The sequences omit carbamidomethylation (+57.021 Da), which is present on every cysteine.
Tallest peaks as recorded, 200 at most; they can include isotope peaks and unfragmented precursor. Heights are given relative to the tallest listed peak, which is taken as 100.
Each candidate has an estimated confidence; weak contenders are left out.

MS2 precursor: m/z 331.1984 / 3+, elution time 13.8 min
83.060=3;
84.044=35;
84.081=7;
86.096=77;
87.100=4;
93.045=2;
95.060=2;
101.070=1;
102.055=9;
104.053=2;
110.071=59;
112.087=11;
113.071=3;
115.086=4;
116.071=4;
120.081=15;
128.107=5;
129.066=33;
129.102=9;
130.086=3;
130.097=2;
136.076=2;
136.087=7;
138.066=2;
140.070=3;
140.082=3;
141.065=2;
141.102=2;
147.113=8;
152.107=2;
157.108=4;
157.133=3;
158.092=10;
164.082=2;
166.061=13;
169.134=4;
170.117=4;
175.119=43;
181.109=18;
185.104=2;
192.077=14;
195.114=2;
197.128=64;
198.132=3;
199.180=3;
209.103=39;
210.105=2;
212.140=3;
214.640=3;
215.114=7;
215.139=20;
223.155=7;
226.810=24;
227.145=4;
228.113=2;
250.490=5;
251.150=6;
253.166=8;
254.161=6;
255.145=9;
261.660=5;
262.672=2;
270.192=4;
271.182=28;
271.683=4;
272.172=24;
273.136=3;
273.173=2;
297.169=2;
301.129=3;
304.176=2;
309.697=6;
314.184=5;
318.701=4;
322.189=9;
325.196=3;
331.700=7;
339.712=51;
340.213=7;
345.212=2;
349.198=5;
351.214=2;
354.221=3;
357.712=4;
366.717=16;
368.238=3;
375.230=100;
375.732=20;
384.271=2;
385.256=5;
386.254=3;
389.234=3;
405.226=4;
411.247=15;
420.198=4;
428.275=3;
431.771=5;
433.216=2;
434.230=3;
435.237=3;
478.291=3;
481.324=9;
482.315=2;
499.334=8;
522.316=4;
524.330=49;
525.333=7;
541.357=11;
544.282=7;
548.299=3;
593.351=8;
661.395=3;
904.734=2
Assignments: 175.119 y1 +R, 272.172 y2 +P, 428.275 y3 +R, 214.640 y3++, 541.357 y4 +L, 271.182 y4++, 339.712 y5++ +H, 226.810 y5+++, 375.230 y6++ +A, 250.490 y6+++, 431.771 y7++ +I, 157.108 y1-H2O, 158.092 y1-NH3, 254.161 y2-H2O, 255.145 y2-NH3, 411.247 y3-NH3, 524.330 y4-NH3, 262.672 y4-NH3++, 661.395 y5-NH3, 366.717 y6-NH3++, 433.216 b4-H2O, 102.055 a1, 215.139 a2, 325.196 parent-H2O+++, 181.109 int. AH-CO, 209.103 int. AH, 223.155 int. HL-CO, 251.150 int. HL, 270.192 int. LR, 322.189 int. IAH, 478.291 int. AHLR, 84.044 imm E-H2O, 86.096 imm L/I, 110.071 imm H, 112.087 imm R-NH3, 87.100 imm L/I isotope, 210.105 int. AH isotope, 227.145 y5+++ isotope, 271.683 y4++ isotope, 273.173 y2 isotope, 340.213 y5++ isotope, 375.732 y6++ isotope, 525.333 y4-NH3 isotope
Likeliest peptide: EIAHLRPR 99%
Elemental formula: C43H74N16O11
Mass error: +1.1 ppm
Matched intensity: 67%
Cleavages seen: 7 of 7
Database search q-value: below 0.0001
Source protein: asparagine--tRNA ligase (TGME49_270510, S8EYC0)
Location: 303-310

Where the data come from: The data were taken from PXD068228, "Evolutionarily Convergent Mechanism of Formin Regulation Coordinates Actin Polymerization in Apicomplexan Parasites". This sample is of Toxoplasma gondii ME49 origin. The sample: strain: ME49; extract: in-gel tryptic digest. Digestion enzyme: trypsin. MS/MS acquired on Orbitrap Eclipse.